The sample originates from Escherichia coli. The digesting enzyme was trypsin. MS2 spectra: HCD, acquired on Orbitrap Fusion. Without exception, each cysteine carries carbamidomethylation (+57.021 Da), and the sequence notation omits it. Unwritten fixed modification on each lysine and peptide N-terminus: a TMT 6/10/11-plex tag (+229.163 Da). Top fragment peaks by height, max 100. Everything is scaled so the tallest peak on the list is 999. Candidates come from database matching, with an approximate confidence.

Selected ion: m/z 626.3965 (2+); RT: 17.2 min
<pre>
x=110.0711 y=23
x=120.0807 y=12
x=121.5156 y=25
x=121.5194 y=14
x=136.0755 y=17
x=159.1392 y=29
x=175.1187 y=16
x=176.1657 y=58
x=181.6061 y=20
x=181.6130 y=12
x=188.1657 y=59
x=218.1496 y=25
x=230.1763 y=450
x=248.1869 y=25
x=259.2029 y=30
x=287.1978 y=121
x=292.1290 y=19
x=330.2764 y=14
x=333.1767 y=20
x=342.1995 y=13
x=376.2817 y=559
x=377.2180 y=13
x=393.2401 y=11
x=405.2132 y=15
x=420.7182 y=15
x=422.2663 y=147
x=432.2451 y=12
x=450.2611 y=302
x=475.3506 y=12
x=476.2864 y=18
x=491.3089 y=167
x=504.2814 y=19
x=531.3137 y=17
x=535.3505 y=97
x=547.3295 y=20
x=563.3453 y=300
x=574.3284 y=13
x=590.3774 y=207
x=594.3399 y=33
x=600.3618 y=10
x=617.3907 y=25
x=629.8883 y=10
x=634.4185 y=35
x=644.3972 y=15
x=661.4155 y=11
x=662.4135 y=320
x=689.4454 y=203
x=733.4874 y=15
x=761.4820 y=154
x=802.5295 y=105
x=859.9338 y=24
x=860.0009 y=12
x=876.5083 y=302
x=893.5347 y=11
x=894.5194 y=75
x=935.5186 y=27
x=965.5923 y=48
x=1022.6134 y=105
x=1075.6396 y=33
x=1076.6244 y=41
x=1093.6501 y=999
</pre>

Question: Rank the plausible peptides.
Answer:
  GYIVVDK [0.99]

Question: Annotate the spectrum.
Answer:
* 376.28 = y1
* 491.31 = y2
* 590.38 = y3
* 689.45 = y4
* 802.53 = y5
* 965.59 = y6
* 287.20 = b1
* 450.26 = b2
* 563.35 = b3
* 662.41 = b4
* 761.48 = b5
* 876.51 = b6
* 432.25 = b2-H2O
* 644.40 = b4-H2O
* 259.20 = a1
* 422.27 = a2
* 535.35 = a3
* 634.42 = a4
* 733.49 = a5
* 617.39 = precursor-H2O^2
* 136.08 = Imm-Y